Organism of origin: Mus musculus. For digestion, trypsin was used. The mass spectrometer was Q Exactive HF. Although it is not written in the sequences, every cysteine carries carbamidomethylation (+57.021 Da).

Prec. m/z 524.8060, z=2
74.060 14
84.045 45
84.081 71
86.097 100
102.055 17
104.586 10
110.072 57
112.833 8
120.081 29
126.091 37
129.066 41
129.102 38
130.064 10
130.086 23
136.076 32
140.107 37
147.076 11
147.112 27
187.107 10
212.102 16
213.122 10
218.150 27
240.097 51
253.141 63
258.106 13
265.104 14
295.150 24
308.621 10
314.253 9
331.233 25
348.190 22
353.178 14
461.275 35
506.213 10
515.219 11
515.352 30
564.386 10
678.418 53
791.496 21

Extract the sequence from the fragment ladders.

The neutral mass of the precursor (m/z 524.8060, 2+) is 1047.597 Da.

y ions read from the C-terminal end; the starting point is water plus a proton (19.018):
y1 147.112: +128.094 = K
y2 218.150: +71.038 = A
y3 331.233: +113.083 = L/I
y? 515.352: +184.119 = a gap that may be A + L/I (this step gives no order)
y? 678.418: +163.066 = Y
y? 791.496: +113.078 = L/I
From the last y ion to the whole peptide (MH+): 257.11 = a gap that may be A + W, or E + Q (this step gives no order)

Together the steps give [257.11 Da]LY[184.119 Da]LAK, with each open stretch written as its mass. Read L as L or I.

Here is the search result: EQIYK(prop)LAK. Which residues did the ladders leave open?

The gap of 257.11 is EQ, calculated 257.101.
The gap of 184.119 is K(prop), calculated 184.121.
Peptide mass: 1047.596 Da (calculated).

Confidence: 90%
Peak annotations: 84.045 imm E-H2O, 84.081 imm K-NH3, 86.097 imm L/I, 102.055 a1, 129.102 y1-H2O, 130.086 y1-NH3, 136.076 imm Y, 147.112 y1, 218.150 y2, 240.097 b2-H2O, 258.106 b2, 331.233 y3, 353.178 b3-H2O, 461.275 internal IYK(prop), 515.352 y4, 678.418 y5, 791.496 y6